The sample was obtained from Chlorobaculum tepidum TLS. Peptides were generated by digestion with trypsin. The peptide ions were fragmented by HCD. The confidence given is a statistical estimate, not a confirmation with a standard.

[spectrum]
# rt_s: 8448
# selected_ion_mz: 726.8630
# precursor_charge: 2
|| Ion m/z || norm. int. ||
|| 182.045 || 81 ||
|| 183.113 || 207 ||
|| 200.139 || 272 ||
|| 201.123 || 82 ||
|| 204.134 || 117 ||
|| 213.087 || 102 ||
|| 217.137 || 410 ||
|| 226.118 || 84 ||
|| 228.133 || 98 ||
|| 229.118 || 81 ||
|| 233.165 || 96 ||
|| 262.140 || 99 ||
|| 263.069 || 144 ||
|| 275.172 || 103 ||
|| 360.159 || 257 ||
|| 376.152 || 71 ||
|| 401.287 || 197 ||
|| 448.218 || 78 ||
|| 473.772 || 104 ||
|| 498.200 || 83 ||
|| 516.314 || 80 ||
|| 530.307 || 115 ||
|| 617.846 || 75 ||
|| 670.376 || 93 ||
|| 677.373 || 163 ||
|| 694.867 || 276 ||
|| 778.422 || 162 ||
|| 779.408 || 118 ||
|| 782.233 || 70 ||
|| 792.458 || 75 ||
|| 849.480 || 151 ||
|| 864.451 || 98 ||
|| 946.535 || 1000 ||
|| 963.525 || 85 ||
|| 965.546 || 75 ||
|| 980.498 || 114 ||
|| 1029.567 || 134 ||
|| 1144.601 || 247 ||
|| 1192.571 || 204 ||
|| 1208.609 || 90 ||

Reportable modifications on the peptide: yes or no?
Reportable modification: yes; oxidation on M4.

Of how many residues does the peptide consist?
A total of 12 residues.

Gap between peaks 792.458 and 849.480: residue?
Observed 57.022, residue mass 57.021, matched to glycine (G).

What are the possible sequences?
MIDM[Oxidation]PGYIDLLR
Confidence: probable

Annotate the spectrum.
a2: 217.14
b3: 360.16
IDM[Oxidation] internal: 376.15
y3: 401.29
y8²⁺: 473.77
y4: 516.31
precursor-CH4SO²⁺: 694.87
y6: 792.46
y7: 849.48
y8: 946.54
y9-CH4SO: 1029.57
y10-CH4SO: 1144.60
y10: 1208.61

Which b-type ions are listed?
b3.